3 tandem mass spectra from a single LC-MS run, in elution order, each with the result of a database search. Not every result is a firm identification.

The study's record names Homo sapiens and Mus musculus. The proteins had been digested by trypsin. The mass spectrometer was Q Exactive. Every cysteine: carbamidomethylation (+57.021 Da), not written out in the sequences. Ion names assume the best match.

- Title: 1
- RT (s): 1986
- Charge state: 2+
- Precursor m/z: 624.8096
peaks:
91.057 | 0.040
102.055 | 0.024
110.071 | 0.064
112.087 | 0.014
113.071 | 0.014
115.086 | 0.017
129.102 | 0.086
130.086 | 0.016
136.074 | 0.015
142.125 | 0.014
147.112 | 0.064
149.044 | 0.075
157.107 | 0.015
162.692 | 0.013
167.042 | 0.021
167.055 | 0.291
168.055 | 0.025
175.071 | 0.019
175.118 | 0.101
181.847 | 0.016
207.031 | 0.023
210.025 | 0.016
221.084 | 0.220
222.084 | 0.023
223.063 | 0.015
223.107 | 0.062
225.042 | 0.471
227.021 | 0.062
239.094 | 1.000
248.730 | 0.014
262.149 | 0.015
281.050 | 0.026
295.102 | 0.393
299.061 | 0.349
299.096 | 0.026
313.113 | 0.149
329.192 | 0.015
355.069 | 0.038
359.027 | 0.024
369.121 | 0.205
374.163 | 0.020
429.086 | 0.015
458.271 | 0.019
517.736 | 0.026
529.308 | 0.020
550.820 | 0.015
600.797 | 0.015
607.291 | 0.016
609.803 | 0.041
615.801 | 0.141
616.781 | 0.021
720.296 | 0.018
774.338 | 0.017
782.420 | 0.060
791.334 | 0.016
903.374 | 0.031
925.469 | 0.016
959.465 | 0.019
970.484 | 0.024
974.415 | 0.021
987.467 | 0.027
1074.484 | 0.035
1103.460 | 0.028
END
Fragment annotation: {"112.087": "imm R-NH3", "157.107": "y1-H2O", "175.071": "b2", "175.118": "y1", "262.149": "y2", "458.271": "y4", "529.308": "y5", "615.801": "parent-H2O 2+", "720.296": "b8", "782.420": "y8-NH3", "791.334": "b9", "959.465": "a11", "970.484": "y10-NH3", "987.467": "b11", "1074.484": "b12"}
Top hit: SSSGMGGRAPVSR
Assignment confidence: 90%
Also possible: n/a

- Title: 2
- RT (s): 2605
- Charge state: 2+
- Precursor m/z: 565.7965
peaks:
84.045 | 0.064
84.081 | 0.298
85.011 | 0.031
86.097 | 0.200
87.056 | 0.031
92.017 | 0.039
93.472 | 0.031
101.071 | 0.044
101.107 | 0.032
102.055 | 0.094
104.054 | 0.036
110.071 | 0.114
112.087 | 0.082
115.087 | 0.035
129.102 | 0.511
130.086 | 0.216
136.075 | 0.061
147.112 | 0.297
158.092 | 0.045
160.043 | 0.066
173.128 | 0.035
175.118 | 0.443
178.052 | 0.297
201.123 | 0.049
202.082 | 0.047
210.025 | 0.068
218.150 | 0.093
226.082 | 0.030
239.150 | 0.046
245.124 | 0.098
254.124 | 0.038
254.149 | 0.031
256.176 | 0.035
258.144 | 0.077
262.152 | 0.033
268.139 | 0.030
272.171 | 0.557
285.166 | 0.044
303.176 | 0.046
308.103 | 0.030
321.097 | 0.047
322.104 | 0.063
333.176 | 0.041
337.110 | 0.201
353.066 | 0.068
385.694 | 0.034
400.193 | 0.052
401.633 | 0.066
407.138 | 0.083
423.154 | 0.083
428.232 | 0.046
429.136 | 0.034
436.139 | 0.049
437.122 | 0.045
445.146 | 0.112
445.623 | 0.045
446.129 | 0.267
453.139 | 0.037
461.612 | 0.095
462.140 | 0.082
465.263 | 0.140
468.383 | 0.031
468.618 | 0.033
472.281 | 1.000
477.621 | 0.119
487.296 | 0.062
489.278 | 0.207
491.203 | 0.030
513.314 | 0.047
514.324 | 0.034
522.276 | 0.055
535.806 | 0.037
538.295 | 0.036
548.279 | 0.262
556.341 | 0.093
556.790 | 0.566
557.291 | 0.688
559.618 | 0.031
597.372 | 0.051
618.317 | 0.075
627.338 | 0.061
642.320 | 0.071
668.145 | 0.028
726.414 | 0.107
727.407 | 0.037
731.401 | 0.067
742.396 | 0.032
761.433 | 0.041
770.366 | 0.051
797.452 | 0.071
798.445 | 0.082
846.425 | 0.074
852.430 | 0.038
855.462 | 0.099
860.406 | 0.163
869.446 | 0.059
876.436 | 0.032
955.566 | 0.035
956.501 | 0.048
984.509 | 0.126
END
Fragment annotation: {"84.045": "imm E-H2O", "86.097": "imm L/I", "101.071": "a1", "102.055": "imm E", "112.087": "imm R-NH3", "158.092": "y1-NH3", "175.118": "y1", "245.124": "y2-NH3", "258.144": "internal AVS", "262.152": "y2", "268.139": "b2-NH3", "285.166": "b2", "385.694": "b7 2+", "400.193": "b3", "489.278": "y5", "556.790": "parent-H2O 2+", "557.291": "parent-NH3 2+", "618.317": "y6", "642.320": "b5", "731.401": "y7", "770.366": "b7", "846.425": "y8", "852.430": "b8-NH3", "869.446": "b8", "984.509": "y9-H2O"}
Top hit: QRDLEGAVSR
Assignment confidence: 90%
Also possible: n/a

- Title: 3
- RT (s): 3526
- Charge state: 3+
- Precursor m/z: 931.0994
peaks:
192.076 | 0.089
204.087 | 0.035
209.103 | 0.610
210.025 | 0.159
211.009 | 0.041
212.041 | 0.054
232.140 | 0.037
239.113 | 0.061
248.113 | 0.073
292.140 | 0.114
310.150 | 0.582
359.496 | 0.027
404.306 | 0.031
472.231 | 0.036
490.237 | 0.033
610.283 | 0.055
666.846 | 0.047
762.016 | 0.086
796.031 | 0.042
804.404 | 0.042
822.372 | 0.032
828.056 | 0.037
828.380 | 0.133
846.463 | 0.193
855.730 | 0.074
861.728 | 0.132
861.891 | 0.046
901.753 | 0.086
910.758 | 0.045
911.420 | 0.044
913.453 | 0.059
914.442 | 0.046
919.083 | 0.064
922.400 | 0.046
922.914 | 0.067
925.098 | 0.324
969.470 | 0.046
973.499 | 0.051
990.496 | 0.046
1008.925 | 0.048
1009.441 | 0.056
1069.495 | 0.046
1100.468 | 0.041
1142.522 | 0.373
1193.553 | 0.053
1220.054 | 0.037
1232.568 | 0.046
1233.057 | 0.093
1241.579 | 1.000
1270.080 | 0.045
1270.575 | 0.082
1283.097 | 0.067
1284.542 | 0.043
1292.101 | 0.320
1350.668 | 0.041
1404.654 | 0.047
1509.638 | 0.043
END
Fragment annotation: {"209.103": "b2", "232.140": "y2", "239.113": "internal HT", "292.140": "b3-H2O", "310.150": "b3", "490.237": "b5-H2O", "861.728": "y31 3+", "861.891": "y23 2+", "925.098": "parent-H2O 3+", "1008.925": "y25 2+", "1069.495": "b10", "1142.522": "y28 2+", "1232.568": "y30-H2O 2+", "1233.057": "y30-NH3 2+", "1241.579": "y30 2+", "1283.097": "y31-H2O 2+", "1292.101": "y31 2+", "1509.638": "y21"}
Top hit: AHTPTPGIYMGRPTHSGGGGGGGGGGGGGGGGR
Assignment confidence: 60%
Also possible: n/a